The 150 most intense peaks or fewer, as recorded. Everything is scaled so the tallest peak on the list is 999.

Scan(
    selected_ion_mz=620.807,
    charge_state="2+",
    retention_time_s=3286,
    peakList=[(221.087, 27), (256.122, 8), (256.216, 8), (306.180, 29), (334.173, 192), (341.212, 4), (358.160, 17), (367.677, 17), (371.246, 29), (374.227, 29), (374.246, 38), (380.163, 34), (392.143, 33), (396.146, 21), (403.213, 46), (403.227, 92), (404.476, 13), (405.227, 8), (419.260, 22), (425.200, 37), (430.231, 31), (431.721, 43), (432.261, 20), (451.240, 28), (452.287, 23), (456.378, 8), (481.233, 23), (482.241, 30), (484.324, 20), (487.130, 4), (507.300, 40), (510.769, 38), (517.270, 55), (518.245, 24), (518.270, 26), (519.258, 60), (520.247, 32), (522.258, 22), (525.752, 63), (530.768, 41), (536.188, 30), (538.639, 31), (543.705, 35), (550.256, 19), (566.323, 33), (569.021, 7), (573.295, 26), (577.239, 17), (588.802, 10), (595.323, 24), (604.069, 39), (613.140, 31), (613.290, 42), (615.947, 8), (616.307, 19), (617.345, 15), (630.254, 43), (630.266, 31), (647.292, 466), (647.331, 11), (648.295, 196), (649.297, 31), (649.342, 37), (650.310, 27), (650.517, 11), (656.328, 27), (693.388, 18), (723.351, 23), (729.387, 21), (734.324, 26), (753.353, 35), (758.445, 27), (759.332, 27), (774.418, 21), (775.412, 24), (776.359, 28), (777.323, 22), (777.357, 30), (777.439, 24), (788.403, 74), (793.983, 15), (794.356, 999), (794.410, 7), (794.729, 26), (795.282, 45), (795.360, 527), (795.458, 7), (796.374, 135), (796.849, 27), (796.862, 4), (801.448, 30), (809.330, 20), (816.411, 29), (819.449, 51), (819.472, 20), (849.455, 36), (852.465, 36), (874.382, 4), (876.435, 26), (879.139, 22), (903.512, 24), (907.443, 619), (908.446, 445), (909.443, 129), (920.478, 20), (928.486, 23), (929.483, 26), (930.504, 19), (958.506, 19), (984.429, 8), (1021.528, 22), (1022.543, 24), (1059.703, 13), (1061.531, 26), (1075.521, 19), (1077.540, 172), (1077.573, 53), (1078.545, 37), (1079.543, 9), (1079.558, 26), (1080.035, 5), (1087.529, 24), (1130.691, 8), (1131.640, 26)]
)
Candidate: YGILFEDLDR
ID confidence: 99%
Mods: none; Formula: C57H85N13O18; Calculated monoisotopic mass: 1239.6136 Da; Bonds covered: 7 of 9; Neutral mass: 1239.599 Da
Labelled peaks:
ion	m/z
y6	794.356
y7	907.443
y5	647.292
y7 iso1	908.446
y5 iso1	648.295
b3	334.173
y9	1077.540
y7 iso2	909.443
y3	403.227
y9-NH3++	530.768
y8++	510.769
y9 iso1	1078.545
int. FED	392.143
y5-NH3	630.266
y5 iso2	649.297
a3	306.180
y6-H2O	776.359
b2	221.087
y4	518.245
b6	723.351
y6-NH3	777.323
int. EDL	358.160
y9 iso2	1079.543

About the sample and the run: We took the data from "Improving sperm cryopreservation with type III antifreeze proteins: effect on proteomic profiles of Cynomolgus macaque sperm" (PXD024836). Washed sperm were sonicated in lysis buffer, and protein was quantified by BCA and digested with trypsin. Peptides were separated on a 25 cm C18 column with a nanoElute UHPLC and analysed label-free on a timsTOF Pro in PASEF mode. Peptides were generated by digestion with trypsin. Mass spectrometer: timsTOF Pro.